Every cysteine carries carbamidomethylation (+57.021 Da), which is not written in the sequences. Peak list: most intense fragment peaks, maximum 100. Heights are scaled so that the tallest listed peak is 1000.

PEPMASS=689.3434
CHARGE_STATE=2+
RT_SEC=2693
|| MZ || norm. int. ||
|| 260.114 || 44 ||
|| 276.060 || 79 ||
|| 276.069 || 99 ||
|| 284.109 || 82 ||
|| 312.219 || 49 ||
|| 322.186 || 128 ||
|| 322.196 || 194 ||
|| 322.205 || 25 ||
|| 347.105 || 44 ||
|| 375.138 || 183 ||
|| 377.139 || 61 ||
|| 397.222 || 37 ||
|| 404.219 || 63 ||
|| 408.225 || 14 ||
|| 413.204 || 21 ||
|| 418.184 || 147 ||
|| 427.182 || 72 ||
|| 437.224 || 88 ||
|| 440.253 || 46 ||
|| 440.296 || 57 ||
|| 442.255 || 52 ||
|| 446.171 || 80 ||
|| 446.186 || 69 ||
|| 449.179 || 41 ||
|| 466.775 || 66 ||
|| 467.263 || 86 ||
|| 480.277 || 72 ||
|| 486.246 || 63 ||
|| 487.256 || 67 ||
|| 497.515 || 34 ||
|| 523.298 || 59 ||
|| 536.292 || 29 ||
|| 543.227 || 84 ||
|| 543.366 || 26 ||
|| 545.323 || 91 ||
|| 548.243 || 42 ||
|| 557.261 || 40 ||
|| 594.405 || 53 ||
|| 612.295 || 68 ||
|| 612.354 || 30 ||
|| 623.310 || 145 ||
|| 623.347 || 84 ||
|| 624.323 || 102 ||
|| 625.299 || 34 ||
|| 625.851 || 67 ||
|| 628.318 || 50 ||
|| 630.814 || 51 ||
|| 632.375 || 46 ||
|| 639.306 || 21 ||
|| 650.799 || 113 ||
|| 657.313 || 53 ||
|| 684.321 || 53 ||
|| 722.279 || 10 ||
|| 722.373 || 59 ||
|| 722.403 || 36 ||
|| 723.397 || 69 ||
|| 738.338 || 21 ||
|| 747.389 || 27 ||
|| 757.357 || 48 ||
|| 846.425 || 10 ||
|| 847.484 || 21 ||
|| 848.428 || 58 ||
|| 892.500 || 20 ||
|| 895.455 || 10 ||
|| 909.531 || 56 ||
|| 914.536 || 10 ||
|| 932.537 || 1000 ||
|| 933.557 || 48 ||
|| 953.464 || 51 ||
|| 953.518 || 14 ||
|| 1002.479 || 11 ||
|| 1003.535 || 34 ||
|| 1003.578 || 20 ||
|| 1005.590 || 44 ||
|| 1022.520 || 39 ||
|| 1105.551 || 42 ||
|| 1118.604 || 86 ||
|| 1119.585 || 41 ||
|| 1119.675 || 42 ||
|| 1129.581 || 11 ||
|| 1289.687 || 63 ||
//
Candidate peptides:
1. VCDAPLVSVDFR - 0.99
Molecular formula: C60H96N16O19S; Error: -2.6 ppm; Intensity explained: 37%; Cleavages seen: 9 of 11; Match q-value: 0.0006; Precursor neutral mass: 1376.672 Da; Peptide ends: one end was not made by the enzyme; Residues the ladder does not order: V1-C2, F11-R12
What each peak is: 322.186 = y2+ | 347.105 = internal CDA | 375.138 = b3+ | 437.224 = y3+ | 446.171 = b4+ | 466.775 = y8++ | 536.292 = y4+ | 543.227 = b5+ | 623.310 = y5+ | 630.814 = y11-H2O++ | 722.373 = y6+ | 932.537 = y8+ | 1003.578 = y9+ | 1118.604 = y10+

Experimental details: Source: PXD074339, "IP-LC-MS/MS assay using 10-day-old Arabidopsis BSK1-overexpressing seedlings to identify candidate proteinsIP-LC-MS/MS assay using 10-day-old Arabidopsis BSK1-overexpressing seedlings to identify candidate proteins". The sample material stems from Arabidopsis thaliana. Experimental condition: material: seedlings; time: 10 days; extract: anti-GFP immunoprecipitation. Protease for the digest: trypsin. The peptide ions were fragmented by CID; the mass spectrometer was timsTOF Pro.